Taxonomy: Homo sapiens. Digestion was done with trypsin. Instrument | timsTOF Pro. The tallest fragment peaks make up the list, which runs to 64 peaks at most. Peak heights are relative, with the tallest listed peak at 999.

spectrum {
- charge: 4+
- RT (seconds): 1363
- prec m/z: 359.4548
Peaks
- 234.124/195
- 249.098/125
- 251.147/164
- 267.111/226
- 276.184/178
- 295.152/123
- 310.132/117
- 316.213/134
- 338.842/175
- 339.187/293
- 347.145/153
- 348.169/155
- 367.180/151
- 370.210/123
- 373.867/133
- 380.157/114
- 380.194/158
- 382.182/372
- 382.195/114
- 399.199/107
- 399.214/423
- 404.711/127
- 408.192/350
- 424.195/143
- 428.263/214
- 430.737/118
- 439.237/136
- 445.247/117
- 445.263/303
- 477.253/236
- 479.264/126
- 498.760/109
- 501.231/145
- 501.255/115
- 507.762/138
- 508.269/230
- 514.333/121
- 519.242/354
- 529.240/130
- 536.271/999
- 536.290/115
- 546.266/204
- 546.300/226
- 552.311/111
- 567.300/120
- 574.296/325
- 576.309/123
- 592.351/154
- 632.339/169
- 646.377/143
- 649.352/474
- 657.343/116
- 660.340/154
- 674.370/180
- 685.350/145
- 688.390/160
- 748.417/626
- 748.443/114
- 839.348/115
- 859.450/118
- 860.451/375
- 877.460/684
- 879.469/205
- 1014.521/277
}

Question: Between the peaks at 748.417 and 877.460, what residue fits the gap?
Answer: Observed 129.043, residue mass 129.043, matched to glutamate (E).

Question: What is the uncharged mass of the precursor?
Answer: 1433.790 Da, i.e. (m/z − 1.00728) × 4.

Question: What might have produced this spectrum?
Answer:
- LPPIHEVIHSHR (confident, 99%)

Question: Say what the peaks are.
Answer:
- 536.271: y4
- 877.460: y7
- 748.417: y6
- 649.352: y5
- 399.214: y3
- 860.451: y7-NH3
- 382.182: y3-NH3
- 519.242: y4-NH3
- 574.296: internal PPIHE
- 1014.521: y8
- 338.842: y8^3+
- 632.339: y5-NH3
- 380.194: internal IHE
- 507.762: y8^2+
- 439.237: y7^2+
- 479.264: internal IHEV
- 295.152: y2-NH3
- 576.309: internal PIHEV
- 859.450: y7-H2O
- 498.760: y8-H2O^2+